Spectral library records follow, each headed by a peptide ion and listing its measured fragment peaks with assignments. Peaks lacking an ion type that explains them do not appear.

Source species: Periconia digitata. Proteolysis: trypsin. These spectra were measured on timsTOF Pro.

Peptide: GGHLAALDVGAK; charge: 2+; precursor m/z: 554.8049
218.1450   133 = y2, 275.1690   213 = y3, 337.1930   217 = y7^2, 365.1850   540 = b4, 374.2340   464 = y4,
408.2340   295 = a5, 436.2220   398 = b5, 489.2530   156 = b6-H2O, 507.2600   445 = b6, 526.2970   324 = y11^2,
545.8070   255 = precursor-H2O^2, 584.3360   316 = y6-H2O, 602.3440   457 = y6, 620.3350   430 = b7, 673.3800   2012 = y7,
707.3760   168 = a8, 717.3590   199 = b8-H2O, 726.4120   264 = y8-H2O, 735.3730   834 = b8, 744.4170   4592 = y8,
816.4140   144 = b9-H2O, 834.4430   823 = b9, 839.5000   142 = y9-H2O, 857.4980   2988 = y9, 873.4450   100 = b10-H2O,
891.4640   243 = b10, 962.5010   262 = b11, 994.5560   1932 = y10, 1108.6021   10000 = precursor
Confidence: high

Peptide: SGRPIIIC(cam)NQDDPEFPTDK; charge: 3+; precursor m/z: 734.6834
417.2010   1216 = y7^2, 442.2260   458 = y4-H2O, 460.2350   6690 = y4, 511.2910   494 = b5, 518.1660   1166 = internal-C(cam)NQD,
570.2920   800 = b10^2, 587.2530   240 = y10-H2O^2, 607.3060   1704 = y5, 624.3760   5300 = b6, 644.7740   265 = y11-NH3^2,
653.2810   636 = y11^2, 676.8170   1617 = b12-NH3^2, 737.4610   10000 = b7, 815.3740   244 = y7-H2O, 833.3970   7386 = y7,
863.3890   1158 = b15-NH3^2, 897.4920   2054 = b8, 948.4240   3409 = y8, 1011.5350   3061 = b9, 1063.4500   7508 = y9,
1122.5560   500 = b10-NH3, 1174.4810   584 = y10-NH3, 1191.5020   1022 = y10, 1237.5840   624 = b11-NH3, 1254.5990   2957 = b11,
1305.5690   798 = y11, 1369.6520   4099 = b12, 1465.5840   4086 = y12, 1577.7380   567 = b14-H2O, 1595.7290   3212 = b14,
1714.8130   749 = a15, 1742.7939   8156 = b15, 2055.9390   749 = b18
Confidence: high